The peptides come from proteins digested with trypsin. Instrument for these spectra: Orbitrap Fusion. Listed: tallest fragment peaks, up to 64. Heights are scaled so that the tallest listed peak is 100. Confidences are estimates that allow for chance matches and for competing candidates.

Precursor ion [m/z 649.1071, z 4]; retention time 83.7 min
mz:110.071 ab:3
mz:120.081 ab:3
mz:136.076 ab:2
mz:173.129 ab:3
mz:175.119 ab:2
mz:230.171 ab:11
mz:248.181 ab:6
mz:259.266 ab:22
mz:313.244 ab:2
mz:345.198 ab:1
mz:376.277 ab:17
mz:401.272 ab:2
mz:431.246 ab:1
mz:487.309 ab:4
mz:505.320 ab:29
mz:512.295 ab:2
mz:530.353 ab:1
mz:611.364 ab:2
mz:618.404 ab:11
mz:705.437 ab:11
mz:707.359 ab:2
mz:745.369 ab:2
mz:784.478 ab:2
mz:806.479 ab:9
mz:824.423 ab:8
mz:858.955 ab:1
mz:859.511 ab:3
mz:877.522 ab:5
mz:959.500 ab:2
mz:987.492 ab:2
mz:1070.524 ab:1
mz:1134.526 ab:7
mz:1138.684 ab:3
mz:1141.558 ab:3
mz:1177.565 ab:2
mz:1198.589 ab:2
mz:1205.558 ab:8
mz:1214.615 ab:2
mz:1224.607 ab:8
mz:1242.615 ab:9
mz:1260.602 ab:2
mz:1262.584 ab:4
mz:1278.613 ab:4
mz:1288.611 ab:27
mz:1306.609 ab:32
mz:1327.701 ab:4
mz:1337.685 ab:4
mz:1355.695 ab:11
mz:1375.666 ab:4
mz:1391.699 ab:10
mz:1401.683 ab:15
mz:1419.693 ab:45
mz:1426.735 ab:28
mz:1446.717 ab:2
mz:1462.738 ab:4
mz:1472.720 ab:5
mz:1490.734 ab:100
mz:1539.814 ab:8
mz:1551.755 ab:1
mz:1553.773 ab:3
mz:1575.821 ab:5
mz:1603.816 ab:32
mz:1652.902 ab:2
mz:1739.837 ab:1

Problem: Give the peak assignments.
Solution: 110.071 (imm(H)), 136.076 (imm(Y)), 230.171 (tag ion), 345.198 (b1), 376.277 (y1), 487.309 (y2-H2O), 505.320 (y2), 618.404 (y3), 705.437 (y4), 806.479 (y5), 824.423 (b5), 858.955 (b13++), 859.511 (y6-H2O), 877.522 (y6), 987.492 (b6), 1070.524 (b7-CH4SO), 1134.526 (b7), 1141.558 (b8-CH4SO), 1177.565 (a8), 1205.558 (b8), 1242.615 (b9-CH4SO), 1278.613 (a9), 1306.609 (b9), 1355.695 (b10-CH4SO), 1391.699 (a10), 1401.683 (b10-H2O), 1419.693 (b10), 1426.735 (b11-CH4SO), 1462.738 (a11), 1472.720 (b11-H2O), 1490.734 (b11), 1539.814 (b12-CH4SO), 1575.821 (a12), 1603.816 (b12), 1652.902 (b13-CH4SO)

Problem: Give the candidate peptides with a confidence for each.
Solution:
#1 [+229.1629]-DRHADYM[+15.9949]ATLALIATSIEK[+229.1629] - high

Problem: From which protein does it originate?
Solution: Adenylosuccinate lyase (purB, P12047), residues 217 to 235.

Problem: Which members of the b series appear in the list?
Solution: b1, b5, b6, b7, b8, b9, b10, b11, b12 and b13.

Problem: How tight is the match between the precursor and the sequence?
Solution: Calculated m/z 649.1070 implies an error of +0.2 ppm.